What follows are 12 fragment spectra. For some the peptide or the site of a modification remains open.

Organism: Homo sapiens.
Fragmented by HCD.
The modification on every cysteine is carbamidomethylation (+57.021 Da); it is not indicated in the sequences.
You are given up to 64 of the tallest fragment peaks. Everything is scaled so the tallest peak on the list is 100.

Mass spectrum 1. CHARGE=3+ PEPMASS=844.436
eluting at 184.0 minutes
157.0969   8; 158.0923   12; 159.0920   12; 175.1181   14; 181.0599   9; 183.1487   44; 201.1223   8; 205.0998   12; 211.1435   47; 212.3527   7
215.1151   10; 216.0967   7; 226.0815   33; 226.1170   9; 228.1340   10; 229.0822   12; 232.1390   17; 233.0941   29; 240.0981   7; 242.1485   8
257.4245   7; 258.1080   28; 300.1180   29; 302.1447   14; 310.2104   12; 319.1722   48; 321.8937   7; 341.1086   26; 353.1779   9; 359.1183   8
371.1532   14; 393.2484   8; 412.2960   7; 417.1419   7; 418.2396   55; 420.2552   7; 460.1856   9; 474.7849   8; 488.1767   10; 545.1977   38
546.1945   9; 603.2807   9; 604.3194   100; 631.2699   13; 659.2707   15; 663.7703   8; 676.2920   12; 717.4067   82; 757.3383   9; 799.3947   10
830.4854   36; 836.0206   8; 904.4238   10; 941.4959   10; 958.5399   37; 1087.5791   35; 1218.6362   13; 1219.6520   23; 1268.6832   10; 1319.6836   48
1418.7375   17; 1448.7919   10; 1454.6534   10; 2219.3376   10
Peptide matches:
#1 ENDFGLVQPLVTMEQLLWVSGR 0.99
Explained peaks: 158.0923 [y1-NH3], 159.0920 [immonium W], 175.1181 [y1], 183.1487 [internal PL-CO], 201.1223 [internal VT], 205.0998 [internal TM-CO], 211.1435 [internal PL], 215.1151 [y2-NH3], 216.0967 [a2], 226.0815 [b2-H2O], 226.1170 [internal QP], 228.1340 [internal VQ], 232.1390 [y2], 233.0941 [internal TM], 240.0981 [internal EQ-H2O], 242.1485 [internal QL], 258.1080 [internal EQ], 302.1447 [y3-NH3], 310.2104 [internal PLV], 319.1722 [y3], 341.1086 [b3-H2O], 359.1183 [b3], 418.2396 [y4], 488.1767 [b4-H2O], 545.1977 [b5-H2O], 604.3194 [y5], 659.2707 [b6-NH3], 676.2920 [b6], 717.4067 [y6], 757.3383 [b7-H2O], 830.4854 [y7], 958.5399 [y8], 1087.5791 [y9], 1218.6362 [y10], 1319.6836 [y11], 1418.7375 [y12]

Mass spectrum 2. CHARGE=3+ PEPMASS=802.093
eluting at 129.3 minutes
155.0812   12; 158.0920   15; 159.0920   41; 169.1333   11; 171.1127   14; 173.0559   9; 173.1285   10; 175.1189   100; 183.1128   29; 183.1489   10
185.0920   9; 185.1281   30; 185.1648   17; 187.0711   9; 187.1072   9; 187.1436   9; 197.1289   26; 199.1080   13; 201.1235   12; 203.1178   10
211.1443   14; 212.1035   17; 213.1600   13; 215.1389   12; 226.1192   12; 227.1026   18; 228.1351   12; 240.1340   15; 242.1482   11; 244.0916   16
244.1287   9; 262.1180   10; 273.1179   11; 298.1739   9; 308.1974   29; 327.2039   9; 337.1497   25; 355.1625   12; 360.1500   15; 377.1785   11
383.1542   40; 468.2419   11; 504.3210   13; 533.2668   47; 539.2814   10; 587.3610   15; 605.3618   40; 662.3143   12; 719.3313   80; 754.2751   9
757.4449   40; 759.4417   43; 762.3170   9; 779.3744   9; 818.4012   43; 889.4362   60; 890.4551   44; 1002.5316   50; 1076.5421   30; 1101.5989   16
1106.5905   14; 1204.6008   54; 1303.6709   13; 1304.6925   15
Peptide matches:
#1 PPLPVTPGMEGAGVVIAVGEGVSDR 0.99
Explained peaks: 155.0812 [internal PG], 158.0920 [y1-NH3], 169.1333 [internal PV-CO], 171.1127 [internal AV], 173.1285 [internal VT-CO], 175.1189 [y1], 183.1128 [internal VT-H2O], 183.1489 [internal PL-CO], 185.1281 [internal IA], 185.1648 [internal VI-CO], 187.0711 [internal EG], 187.1072 [internal VS], 197.1289 [internal PV], 199.1080 [internal TP], 201.1235 [internal VT], 211.1443 [internal PL], 213.1600 [internal VI], 226.1192 [internal GVS-H2O], 228.1351 [internal AGV], 244.0916 [internal GEG], 244.1287 [internal GVS], 273.1179 [y2-NH3], 298.1739 [internal PVT], 308.1974 [b3], 327.2039 [internal AGVV], 360.1500 [y3-NH3], 377.1785 [y3], 504.3210 [b5], 533.2668 [y5], 587.3610 [b6-H2O], 605.3618 [b6], 662.3143 [y6], 719.3313 [y7], 759.4417 [b8], 818.4012 [y8], 889.4362 [y9], 1002.5316 [y10], 1076.5421 [b11], 1101.5989 [y11], 1204.6008 [b13], 1303.6709 [b14]

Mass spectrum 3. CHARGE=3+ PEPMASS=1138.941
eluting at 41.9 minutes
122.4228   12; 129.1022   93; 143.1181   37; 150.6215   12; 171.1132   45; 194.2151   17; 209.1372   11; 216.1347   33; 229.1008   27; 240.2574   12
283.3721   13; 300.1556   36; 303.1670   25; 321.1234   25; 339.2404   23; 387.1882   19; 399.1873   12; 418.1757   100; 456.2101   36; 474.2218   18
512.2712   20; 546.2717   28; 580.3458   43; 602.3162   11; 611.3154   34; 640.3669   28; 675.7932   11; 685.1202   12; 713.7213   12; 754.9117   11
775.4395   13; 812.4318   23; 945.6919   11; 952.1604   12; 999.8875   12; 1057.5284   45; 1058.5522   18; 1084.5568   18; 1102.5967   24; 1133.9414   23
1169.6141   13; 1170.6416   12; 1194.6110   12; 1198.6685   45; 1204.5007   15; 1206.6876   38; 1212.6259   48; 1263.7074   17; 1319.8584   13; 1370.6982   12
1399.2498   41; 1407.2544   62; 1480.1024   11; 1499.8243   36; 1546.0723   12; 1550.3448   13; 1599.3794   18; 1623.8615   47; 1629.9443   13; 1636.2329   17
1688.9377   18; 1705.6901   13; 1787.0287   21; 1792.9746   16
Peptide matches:
#1 AVESSKPLSNAQPSGPLKPVGNAKPAETLKPMGN 0.90
Explained peaks: 143.1181 [a2], 171.1132 [b2], 216.1347 [internal SK], 229.1008 [internal PM], 300.1556 [b3], 303.1670 [internal SSK], 321.1234 [y3], 339.2404 [internal KPL], 387.1882 [b4], 399.1873 [internal PAET], 418.1757 [y4], 456.2101 [b5-H2O], 474.2218 [b5], 512.2712 [internal PAETL], 546.2717 [y5], 580.3458 [internal PSGPLK], 602.3162 [b6], 611.3154 [internal PLSNAQ], 640.3669 [internal PAETLK], 812.4318 [y16^2], 1057.5284 [y10], 1084.5568 [b11], 1170.6416 [b24-H2O^2], 1194.6110 [b12-H2O], 1212.6259 [b12], 1407.2544 [y28^2], 1623.8615 [y16]

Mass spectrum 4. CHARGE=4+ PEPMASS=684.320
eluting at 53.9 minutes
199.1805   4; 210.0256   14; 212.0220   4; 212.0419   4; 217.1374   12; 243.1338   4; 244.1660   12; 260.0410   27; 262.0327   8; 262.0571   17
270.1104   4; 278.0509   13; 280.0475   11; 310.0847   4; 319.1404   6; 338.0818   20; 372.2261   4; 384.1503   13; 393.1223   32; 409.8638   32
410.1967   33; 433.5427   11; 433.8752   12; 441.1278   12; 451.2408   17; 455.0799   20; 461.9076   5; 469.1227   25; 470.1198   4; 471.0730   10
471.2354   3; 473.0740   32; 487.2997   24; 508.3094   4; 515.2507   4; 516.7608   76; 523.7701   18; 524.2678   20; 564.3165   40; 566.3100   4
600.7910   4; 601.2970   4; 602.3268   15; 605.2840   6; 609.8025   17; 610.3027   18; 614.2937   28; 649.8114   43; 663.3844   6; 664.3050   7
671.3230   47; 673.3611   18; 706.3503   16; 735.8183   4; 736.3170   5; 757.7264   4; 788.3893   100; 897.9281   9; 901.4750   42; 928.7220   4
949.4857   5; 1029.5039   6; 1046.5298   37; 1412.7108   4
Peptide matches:
#1 CTIDVYMVM[Oxidation]VKCWMIDADSRPK 0.50
#2 CTIDVYM[Oxidation]VMVKCWMIDADSRPK 0.40
Explained peaks for the leading candidate: 244.1660 [y2], 451.2408 [y8^2], 487.2997 [y4], 516.7608 [y9^2], 600.7910 [y10-H2O^2], 601.2970 [y10-H2O^2 M+1], 602.3268 [y5], 609.8025 [y10^2], 610.3027 [y10^2 M+1], 673.3611 [y6], 788.3893 [y7], 901.4750 [y8]

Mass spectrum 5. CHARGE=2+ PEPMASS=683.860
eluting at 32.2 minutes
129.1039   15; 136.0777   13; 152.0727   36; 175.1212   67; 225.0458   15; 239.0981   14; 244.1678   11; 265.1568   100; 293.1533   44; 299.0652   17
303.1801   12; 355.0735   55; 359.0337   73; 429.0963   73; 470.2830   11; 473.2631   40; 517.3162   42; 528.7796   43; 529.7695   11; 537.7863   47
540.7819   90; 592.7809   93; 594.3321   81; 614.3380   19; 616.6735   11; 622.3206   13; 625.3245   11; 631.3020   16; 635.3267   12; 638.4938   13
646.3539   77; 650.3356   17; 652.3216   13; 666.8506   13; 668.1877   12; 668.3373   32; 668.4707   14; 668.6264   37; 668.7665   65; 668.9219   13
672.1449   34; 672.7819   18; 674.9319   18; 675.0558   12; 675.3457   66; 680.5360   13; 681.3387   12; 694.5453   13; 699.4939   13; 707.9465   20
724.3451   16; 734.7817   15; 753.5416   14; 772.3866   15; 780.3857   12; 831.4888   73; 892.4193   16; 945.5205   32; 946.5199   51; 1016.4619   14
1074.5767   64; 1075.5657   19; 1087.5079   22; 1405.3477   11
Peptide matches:
#1 [Acetyl]-HLENGKETLQR 0.99
Explained peaks: 175.1212 [y1], 303.1801 [y2], 473.2631 [y8^2], 517.3162 [y4], 528.7796 [y9-H2O^2], 537.7863 [y9^2], 594.3321 [y10^2], 646.3539 [y5], 675.3457 [parent-NH3^2], 831.4888 [y7], 945.5205 [y8], 1074.5767 [y9]

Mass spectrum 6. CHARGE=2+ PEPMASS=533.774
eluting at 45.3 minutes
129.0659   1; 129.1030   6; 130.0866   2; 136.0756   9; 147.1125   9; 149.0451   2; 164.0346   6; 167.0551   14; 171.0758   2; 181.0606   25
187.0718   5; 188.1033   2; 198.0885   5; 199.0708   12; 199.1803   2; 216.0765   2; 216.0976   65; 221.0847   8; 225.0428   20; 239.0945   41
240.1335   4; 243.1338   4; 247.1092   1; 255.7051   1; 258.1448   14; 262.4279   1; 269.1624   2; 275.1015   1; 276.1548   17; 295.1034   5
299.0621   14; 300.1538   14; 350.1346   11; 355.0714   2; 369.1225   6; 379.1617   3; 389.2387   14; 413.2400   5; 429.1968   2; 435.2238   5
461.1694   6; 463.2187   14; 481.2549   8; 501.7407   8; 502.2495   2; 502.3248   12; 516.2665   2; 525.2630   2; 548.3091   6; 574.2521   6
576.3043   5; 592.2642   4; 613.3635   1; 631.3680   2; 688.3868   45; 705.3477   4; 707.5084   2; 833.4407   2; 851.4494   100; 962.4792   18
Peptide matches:
#1 SQYGELIEK 0.99
Explained peaks: 129.1030 [y1-H2O], 130.0866 [y1-NH3], 136.0756 [immonium Y], 147.1125 [y1], 187.0718 [internal GE], 188.1033 [a2], 198.0885 [b2-H2O], 199.0708 [b2-NH3], 216.0976 [b2], 243.1338 [internal EL], 258.1448 [y2-H2O], 276.1548 [y2], 300.1538 [internal GEL], 350.1346 [internal YGE], 379.1617 [b3], 389.2387 [y3], 413.2400 [internal GELI], 463.2187 [internal YGEL], 481.2549 [y8-H2O^2], 502.3248 [y4], 525.2630 [parent-NH3^2], 631.3680 [y5], 688.3868 [y6], 833.4407 [y7-H2O], 851.4494 [y7], 962.4792 [y8-NH3]

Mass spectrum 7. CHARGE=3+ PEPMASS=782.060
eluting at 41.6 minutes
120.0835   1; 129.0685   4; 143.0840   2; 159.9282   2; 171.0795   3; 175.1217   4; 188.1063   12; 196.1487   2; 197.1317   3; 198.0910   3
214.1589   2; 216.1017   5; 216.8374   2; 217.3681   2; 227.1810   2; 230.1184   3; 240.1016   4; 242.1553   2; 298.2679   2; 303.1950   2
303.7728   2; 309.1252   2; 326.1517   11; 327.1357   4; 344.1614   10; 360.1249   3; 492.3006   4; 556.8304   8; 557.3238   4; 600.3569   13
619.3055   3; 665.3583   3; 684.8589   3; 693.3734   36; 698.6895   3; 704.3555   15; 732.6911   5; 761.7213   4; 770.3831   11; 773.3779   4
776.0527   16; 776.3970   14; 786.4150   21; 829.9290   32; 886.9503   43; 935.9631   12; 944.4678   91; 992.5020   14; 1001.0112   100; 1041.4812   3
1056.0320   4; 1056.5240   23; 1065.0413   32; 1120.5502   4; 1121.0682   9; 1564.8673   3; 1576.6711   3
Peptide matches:
#1 NTQINNSWGSEERSLPRKMP 0.90
Explained peaks: 188.1063 [y3^2], 198.0910 [b2-H2O], 216.1017 [b2], 326.1517 [b3-H2O], 327.1357 [b3-NH3], 344.1614 [b3], 557.3238 [y9^2], 665.3583 [y11^2], 684.8589 [y12-H2O^2], 776.0527 [parent-H2O^3], 776.3970 [parent-NH3^3], 935.9631 [y16-NH3^2], 944.4678 [y16^2], 992.5020 [y17-NH3^2], 1001.0112 [y17^2], 1056.0320 [y18-H2O^2], 1056.5240 [y18-NH3^2], 1065.0413 [y18^2]

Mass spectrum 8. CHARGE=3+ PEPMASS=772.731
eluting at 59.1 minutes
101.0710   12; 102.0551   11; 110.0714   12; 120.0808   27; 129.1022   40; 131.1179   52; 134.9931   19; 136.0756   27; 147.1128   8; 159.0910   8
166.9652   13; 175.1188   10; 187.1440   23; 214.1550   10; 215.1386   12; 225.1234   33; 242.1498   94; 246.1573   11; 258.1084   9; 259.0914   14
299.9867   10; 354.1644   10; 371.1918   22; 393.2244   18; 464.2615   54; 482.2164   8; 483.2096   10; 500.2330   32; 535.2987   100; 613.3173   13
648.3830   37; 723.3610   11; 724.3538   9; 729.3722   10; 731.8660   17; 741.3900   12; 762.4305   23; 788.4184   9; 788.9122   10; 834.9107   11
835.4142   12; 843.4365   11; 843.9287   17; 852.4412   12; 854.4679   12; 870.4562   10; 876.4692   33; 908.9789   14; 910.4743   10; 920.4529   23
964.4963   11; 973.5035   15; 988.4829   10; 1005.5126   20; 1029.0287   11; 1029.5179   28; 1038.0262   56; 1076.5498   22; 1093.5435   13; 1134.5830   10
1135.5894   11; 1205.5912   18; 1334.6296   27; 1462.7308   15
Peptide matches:
#1 LQEEIQLKEEAENNLAAFRA 0.99
Explained peaks: 101.0710 [immonium Q], 102.0551 [immonium E], 120.0808 [immonium F], 214.1550 [a2], 225.1234 [b2-NH3], 242.1498 [b2], 246.1573 [y2], 258.1084 [internal QE], 259.0914 [internal EE], 354.1644 [b3-NH3], 371.1918 [b3], 393.2244 [y3], 464.2615 [y4], 483.2096 [b4-NH3], 500.2330 [b4], 535.2987 [y5], 613.3173 [b5], 648.3830 [y6], 723.3610 [b6-H2O], 724.3538 [b6-NH3], 731.8660 [y13^2], 762.4305 [y7], 788.4184 [y14^2], 834.9107 [b14^2], 835.4142 [b14^2 M+1], 843.4365 [y15-H2O^2], 843.9287 [y15-NH3^2], 852.4412 [y15^2], 854.4679 [b7], 876.4692 [y8], 908.9789 [y16^2], 964.4963 [y17-H2O^2], 973.5035 [y17^2], 988.4829 [y9-NH3], 1005.5126 [y9], 1029.0287 [y18-H2O^2], 1029.5179 [y18-NH3^2], 1038.0262 [y18^2], 1076.5498 [y10], 1093.5435 [y19-NH3^2], 1205.5912 [y11], 1334.6296 [y12], 1462.7308 [y13]

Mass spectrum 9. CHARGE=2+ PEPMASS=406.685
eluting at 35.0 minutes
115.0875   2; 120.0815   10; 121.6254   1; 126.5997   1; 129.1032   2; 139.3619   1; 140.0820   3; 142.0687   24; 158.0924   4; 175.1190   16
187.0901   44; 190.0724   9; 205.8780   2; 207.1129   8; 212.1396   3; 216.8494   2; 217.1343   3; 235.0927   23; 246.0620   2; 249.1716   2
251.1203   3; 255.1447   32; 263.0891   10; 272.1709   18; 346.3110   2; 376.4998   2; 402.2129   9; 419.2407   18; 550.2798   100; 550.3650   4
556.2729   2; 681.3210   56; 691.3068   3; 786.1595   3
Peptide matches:
#1 MMMFPR 0.99
Explained peaks: 120.0815 [immonium F], 158.0924 [y1-NH3], 175.1190 [y1], 235.0927 [a2], 255.1447 [y2-NH3], 263.0891 [b2], 272.1709 [y2], 402.2129 [y3-NH3], 419.2407 [y3], 550.2798 [y4], 681.3210 [y5]

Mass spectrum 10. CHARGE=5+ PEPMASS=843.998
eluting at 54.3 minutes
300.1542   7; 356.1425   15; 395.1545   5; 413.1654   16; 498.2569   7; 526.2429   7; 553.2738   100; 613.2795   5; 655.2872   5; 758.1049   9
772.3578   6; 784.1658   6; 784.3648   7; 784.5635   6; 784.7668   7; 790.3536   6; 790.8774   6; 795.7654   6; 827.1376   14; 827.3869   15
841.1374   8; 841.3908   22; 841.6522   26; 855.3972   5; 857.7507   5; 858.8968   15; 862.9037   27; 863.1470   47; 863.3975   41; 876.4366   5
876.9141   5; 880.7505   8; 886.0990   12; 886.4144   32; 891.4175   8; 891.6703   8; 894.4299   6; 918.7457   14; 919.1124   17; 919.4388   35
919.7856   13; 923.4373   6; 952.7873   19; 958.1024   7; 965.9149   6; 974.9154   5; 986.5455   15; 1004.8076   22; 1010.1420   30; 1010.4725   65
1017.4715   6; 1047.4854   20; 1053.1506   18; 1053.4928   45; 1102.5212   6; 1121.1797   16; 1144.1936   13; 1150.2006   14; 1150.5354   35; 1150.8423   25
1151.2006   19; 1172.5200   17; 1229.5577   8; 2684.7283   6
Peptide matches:
#1 LEGPEEISGFEGDTVSLQCTYREELRDHRKYWCR 0.90
Explained peaks: 300.1542 [b3], 356.1425 [internal PEE], 413.1654 [internal EGPE], 526.2429 [b5], 553.2738 [y7^2], 613.2795 [internal PEEISG], 655.2872 [b6], 784.1658 [y31^5], 784.3648 [y31^5 M+1], 784.5635 [y31^5 M+2], 784.7668 [y31^5 M+3], 855.3972 [b8], 886.0990 [y19^3], 894.4299 [b9-H2O], 919.1124 [y20^3], 919.4388 [y20^3 M+1], 952.7873 [y21^3], 1010.1420 [y23^3], 1010.4725 [y23^3 M+1], 1053.1506 [y24^3], 1053.4928 [y24^3 M+1], 1121.1797 [y26^3], 1150.2006 [y27^3], 1150.5354 [y27^3 M+1]

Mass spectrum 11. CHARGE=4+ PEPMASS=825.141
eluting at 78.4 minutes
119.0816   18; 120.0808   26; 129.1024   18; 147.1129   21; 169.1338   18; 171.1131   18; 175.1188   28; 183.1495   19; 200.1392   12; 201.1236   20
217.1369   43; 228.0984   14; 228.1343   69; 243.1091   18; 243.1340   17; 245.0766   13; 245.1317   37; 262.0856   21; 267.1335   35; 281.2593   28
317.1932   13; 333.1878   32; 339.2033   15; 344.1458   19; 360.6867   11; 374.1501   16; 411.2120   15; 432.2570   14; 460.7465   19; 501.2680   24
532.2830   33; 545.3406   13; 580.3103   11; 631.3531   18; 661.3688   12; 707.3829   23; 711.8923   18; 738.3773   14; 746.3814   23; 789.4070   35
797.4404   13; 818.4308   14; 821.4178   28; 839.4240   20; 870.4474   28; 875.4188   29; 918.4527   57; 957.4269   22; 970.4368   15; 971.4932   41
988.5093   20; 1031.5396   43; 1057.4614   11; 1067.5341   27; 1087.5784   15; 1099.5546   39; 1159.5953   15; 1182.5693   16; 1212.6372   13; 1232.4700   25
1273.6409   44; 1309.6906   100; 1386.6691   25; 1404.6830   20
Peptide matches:
#1 KEQEYQAQVEEMRLMMNQLEEDLVSAR 0.90
Explained peaks: 175.1188 [y1], 333.1878 [y3], 374.1501 [internal MNQ], 432.2570 [y4], 545.3406 [y5], 789.4070 [y7], 918.4527 [y8], 1031.5396 [y9], 1159.5953 [y10], 1273.6409 [y11], 1386.6691 [y12-H2O], 1404.6830 [y12]

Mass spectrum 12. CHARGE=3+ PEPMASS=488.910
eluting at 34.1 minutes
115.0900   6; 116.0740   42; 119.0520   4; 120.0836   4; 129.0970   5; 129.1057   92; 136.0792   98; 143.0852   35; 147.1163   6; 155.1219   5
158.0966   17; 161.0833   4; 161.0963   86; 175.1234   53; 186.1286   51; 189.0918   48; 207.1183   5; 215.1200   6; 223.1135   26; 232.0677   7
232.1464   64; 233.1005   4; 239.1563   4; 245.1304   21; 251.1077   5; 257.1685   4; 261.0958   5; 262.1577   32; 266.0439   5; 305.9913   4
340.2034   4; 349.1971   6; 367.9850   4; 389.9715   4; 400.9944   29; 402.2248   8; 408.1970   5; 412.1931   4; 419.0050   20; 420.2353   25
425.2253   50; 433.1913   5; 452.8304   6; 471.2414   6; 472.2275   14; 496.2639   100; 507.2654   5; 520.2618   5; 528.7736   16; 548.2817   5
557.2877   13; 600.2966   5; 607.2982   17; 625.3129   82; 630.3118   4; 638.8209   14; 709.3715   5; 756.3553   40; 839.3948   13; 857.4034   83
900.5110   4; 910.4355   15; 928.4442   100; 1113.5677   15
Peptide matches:
#1 [Acetyl]-PQLRATMEAYSR 0.60
Explained peaks: nothing assigned